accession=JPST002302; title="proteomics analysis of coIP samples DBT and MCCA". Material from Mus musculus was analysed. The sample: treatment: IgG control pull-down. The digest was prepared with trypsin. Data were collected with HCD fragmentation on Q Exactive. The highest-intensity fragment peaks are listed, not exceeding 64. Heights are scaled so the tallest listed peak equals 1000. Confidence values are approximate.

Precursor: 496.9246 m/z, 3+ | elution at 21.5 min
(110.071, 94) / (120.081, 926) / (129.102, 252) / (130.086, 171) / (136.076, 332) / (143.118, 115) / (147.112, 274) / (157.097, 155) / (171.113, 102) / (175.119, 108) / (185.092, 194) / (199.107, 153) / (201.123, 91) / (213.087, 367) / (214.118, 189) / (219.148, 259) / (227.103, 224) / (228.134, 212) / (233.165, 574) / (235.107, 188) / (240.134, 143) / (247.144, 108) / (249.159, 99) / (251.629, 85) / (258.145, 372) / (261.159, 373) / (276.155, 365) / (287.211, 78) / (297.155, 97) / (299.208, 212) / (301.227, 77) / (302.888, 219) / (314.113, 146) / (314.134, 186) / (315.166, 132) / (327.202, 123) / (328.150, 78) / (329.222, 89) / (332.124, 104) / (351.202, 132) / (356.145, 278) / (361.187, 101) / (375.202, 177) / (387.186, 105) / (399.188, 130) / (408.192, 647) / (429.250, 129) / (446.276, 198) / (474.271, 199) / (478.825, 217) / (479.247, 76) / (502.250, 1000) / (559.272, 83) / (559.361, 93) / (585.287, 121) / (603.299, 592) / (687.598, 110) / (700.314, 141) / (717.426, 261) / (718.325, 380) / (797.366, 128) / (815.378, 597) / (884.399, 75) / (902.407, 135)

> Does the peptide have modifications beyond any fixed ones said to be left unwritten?
None.

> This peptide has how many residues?
Residue count: 14.

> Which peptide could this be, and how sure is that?
* IFVGGLSPDTPEEK (confidence 99%)

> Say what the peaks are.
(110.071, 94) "unknown" / (120.081, 926) "immonium F" / (129.102, 252) "y_1-H2O" / (130.086, 171) "y_1-NH3" / (136.076, 332) "unknown" / (143.118, 115) "internal-GL-CO" / (147.112, 274) "y_1" / (157.097, 155) "internal-VG" / (171.113, 102) "internal-GL" / (175.119, 108) "unknown" / (185.092, 194) "internal-SP" / (199.107, 153) "internal-TP" / (201.123, 91) "internal-LS" / (213.087, 367) "internal-PD" / (214.118, 189) "internal-VGG" / (219.148, 259) "internal-FV-CO" / (227.103, 224) "internal-PE" / (228.134, 212) "internal-GGL" / (233.165, 574) "a_2" / (235.107, 188) "unknown" / (240.134, 143) "unknown" / (247.144, 108) "internal-FV" / (249.159, 99) "unknown" / (251.629, 85) "y_4^2" / (258.145, 372) "y_2-H2O" / (261.159, 373) "b_2" / (276.155, 365) "y_2" / (287.211, 78) "unknown" / (297.155, 97) "unknown" / (299.208, 212) "unknown" / (301.227, 77) "unknown" / (302.888, 219) "unknown" / (314.113, 146) "unknown" / (314.134, 186) "internal-PDT" / (315.166, 132) "internal-GGLS" / (327.202, 123) "internal-VGGL" / (328.150, 78) "internal-TPE" / (329.222, 89) "unknown" / (332.124, 104) "unknown" / (351.202, 132) "unknown" / (356.145, 278) "internal-PEE" / (361.187, 101) "internal-FVGG" / (375.202, 177) "unknown" / (387.186, 105) "y_3-H2O" / (399.188, 130) "y_7-H2O^2" / (408.192, 647) "y_7^2" / (429.250, 129) "unknown" / (446.276, 198) "a_5" / (474.271, 199) "b_5" / (478.825, 217) "unknown" / (479.247, 76) "unknown" / (502.250, 1000) "y_4" / (559.272, 83) "unknown" / (559.361, 93) "unknown" / (585.287, 121) "y_5-H2O" / (603.299, 592) "y_5" / (687.598, 110) "unknown" / (700.314, 141) "y_6-H2O" / (717.426, 261) "unknown" / (718.325, 380) "y_6" / (797.366, 128) "y_7-H2O" / (815.378, 597) "y_7" / (884.399, 75) "y_8-H2O" / (902.407, 135) "y_8"